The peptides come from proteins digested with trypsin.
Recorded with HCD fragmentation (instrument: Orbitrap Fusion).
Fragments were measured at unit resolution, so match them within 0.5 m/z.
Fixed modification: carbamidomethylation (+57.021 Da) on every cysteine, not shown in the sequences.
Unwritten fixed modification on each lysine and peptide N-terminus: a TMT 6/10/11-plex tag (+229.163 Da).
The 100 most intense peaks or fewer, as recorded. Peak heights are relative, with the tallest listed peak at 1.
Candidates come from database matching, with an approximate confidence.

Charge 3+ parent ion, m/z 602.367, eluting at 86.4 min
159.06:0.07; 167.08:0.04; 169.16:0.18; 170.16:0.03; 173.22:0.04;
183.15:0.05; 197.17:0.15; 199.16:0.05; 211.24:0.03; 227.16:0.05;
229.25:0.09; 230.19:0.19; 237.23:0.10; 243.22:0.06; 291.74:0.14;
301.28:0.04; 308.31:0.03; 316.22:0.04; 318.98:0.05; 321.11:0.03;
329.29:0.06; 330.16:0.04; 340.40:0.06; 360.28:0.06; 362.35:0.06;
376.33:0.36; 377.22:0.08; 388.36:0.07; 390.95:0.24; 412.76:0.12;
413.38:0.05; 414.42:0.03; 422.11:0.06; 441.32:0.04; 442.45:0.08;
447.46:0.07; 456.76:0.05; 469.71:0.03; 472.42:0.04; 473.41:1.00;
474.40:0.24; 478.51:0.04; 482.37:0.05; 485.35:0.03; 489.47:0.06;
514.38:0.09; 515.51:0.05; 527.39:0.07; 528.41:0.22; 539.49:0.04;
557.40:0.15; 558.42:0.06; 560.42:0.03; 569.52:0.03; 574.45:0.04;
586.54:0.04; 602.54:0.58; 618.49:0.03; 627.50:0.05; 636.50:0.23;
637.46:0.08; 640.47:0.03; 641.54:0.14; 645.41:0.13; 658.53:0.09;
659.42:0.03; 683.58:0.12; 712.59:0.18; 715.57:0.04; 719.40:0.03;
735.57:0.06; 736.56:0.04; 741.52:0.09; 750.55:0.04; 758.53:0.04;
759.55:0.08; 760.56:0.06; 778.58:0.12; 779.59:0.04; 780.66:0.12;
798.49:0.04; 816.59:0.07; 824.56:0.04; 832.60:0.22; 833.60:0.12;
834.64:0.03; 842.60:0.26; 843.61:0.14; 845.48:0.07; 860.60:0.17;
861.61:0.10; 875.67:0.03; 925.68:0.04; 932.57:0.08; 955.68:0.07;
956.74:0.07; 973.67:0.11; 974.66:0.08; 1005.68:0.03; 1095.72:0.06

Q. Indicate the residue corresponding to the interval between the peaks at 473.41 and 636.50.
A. The residue mass of tyrosine (Y) is 163.06, which matches the gap of 163.09.

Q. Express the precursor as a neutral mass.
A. It is 1804.079 Da, since (m/z − 1.00728) × 3 gives that value.

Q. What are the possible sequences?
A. VIDTTTLPVYPK 99%

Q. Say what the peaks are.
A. y_2+ 473.41; y_1+ 376.33; b_6-H2O+ 842.60; y_2+ isotope 474.40; y_3+ 636.50; y_5+ 832.60; b_6+ 860.60; b_3+ 557.40; b_6-H2O+ isotope 843.61; y_5+ isotope 833.60; b_7+ 973.67; y_2++ 237.23; b_6+ isotope 861.61; b_5-H2O+ 741.52; b_4+ 658.53; b_5+ 759.55; b_2+ 442.45; b_7+ isotope 974.66; y_1+ isotope 377.22; y_3+ isotope 637.46; b_7-H2O+ 955.68; y_4+ 735.57; b_1+ 329.29; b_3+ isotope 558.42; a_1+ 301.28; y_8++ 574.45; y_4+ isotope 736.56; b_4-H2O+ 640.47; b_4+ isotope 659.42; y_3-H2O+ 618.49

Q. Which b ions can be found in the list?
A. b1, b2, b3, b4, b5, b6 and b7.